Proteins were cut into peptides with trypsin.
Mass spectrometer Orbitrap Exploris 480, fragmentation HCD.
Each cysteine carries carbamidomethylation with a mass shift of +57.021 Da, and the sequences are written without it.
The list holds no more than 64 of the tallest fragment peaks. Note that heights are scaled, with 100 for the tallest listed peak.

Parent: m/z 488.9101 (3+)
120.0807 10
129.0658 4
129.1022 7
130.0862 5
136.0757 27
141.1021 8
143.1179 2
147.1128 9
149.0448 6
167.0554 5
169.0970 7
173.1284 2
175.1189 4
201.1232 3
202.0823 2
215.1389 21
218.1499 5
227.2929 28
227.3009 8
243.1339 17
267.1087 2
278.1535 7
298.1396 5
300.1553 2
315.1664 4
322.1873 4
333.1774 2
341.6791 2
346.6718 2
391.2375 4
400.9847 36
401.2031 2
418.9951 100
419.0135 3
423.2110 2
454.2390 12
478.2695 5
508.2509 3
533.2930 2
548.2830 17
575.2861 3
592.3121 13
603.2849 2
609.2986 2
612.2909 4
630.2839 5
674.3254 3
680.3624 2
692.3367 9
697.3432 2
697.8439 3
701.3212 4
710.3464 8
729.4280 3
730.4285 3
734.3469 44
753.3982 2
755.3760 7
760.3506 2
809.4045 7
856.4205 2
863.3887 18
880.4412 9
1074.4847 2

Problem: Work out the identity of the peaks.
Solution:
b2: 129.0658
y1-H2O: 129.1022
y1-NH3: 130.0862
imm. Y: 136.0757
y1: 147.1128
y2: 278.1535
internal NSI: 315.1664
b7-H2O(2+): 346.6718
y3: 391.2375
y4: 478.2695
b5: 508.2509
y5-NH3: 575.2861
y5: 592.3121
y10-H2O(2+): 603.2849
b6: 609.2986
y10(2+): 612.2909
b7-H2O: 692.3367
y12(2+): 697.3432
y12(2+) iso1: 697.8439
b7: 710.3464
y6: 755.3760
y7: 856.4205
b10: 1074.4847

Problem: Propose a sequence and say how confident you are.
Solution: AGIHETTYNSIMK, 0.99

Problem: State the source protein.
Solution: Actin, alpha skeletal muscle (ACTA1, P68133), residues 274 to 286 (not unique: other genes encoding it, 3).

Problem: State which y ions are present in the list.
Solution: y1, y2, y3, y4, y5, y6, y7, y10 and y12.